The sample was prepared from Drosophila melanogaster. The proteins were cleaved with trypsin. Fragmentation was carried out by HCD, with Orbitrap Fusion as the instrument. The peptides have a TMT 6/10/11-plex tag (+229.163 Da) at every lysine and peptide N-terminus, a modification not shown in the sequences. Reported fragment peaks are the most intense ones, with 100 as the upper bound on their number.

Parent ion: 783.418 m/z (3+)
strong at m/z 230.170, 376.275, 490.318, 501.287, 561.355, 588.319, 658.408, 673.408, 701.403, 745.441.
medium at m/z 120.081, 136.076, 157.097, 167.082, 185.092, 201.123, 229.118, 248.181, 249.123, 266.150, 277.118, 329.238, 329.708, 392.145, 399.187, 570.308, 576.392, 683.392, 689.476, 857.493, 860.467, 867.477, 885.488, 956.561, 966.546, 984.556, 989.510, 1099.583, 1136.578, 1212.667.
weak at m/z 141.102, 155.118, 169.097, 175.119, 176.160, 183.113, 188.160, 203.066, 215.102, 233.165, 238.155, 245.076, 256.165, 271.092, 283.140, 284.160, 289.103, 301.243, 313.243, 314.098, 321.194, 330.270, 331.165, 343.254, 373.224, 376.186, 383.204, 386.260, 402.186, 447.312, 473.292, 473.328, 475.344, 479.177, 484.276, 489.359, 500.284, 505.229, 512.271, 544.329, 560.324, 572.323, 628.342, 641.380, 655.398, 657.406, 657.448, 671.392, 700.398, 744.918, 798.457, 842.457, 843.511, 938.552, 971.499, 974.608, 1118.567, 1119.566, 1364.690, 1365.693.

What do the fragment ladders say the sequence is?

Precursor m/z 783.418 at 3+ works out to 2347.232 Da neutral mass.

With water plus a proton (19.018) as the starting point, the y ladder from the C-terminus reads:
y1 376.275: +357.257 = K(+229.16)
y2 490.318: +114.043 = N
y3 561.355: +71.037 = A
y4 658.408: +97.053 = P
y5 745.441: +87.033 = S
y6 860.467: +115.026 = D
y7 989.510: +129.043 = E
y8 1136.578: +147.068 = F
y10 1364.690: +228.112 = a gap that could be D + L/I, or E + V, or M + P
Step from the final y ion to the whole peptide (MH+): 983.55 = unidentified residues

b ions, from the N-terminus, starting at a proton (1.007):
b1 329.238: +328.231 = V with the terminal +229.16
b2 386.260: +57.022 = G
b3 501.287: +115.027 = D
b4 588.319: +87.032 = S
b5 701.403: +113.084 = L/I
b6 798.457: +97.054 = P
b7 885.488: +87.031 = S
b8 984.556: +99.068 = V
b9 1099.583: +115.027 = D
b10 1212.667: +113.084 = L/I

The matching peptide is VGDSLPSVDLFEDSPANK; 2347.231 Da is its calculated mass. The steps do not tell L from I, so the letters chosen there are not shown by the ladders.

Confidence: 99%
Peaks accounted for:
- 701.40: b5
- 658.41: y4
- 588.32: b4
- 230.17: tag ion
- 501.29: b3
- 376.28: y1
- 673.41: a5
- 490.32: y2
- 745.44: y5
- 561.36: y3
- 120.08: imm F
- 860.47: y6
- 885.49: b7
- 399.19: int. PSVD
- 867.48: b7-18
- 1099.58: b9
- 201.12: int. SL
- 329.71: y4(2+)
- 984.56: b8
- 989.51: y7
- 277.12: int. FE
- 1136.58: y8
- 167.08: int. PS-18
- 185.09: int. PS
- 683.39: b5-18
- 249.12: int. FE-28
- 956.56: a8
- 1212.67: b10
- 329.24: b1
- 392.15: int. FED
- 570.31: b4-18
- 966.55: b8-18
- 229.12: int. DL
- 266.15: int. PSV-18
- 857.49: a7
- 157.10: int. PS-28
- 169.10: int. PA
- 560.32: a4
- 141.10: int. PA-28
- 798.46: b6
- 971.50: y7-18
- 512.27: int. PSVDL
- 301.24: a1
- 473.29: a3
- 284.16: int. PSV
- 842.46: y6-18
- 386.26: b2
- 183.11: int. SL-18
- 1365.69: y10 iso1
- 203.07: int. DS
- 641.38: y4-17
- 1364.69: y10
- 321.19: y4-17(2+)
- 544.33: y3-17
- 373.22: y5(2+)
- 376.19: int. DLF
- 1119.57: y8-18 iso1
- 505.23: int. DLFE
- 245.08: int. ED
- 283.14: int. PAN
- 1118.57: y8-18
- 215.10: int. VD
- 479.18: int. FEDS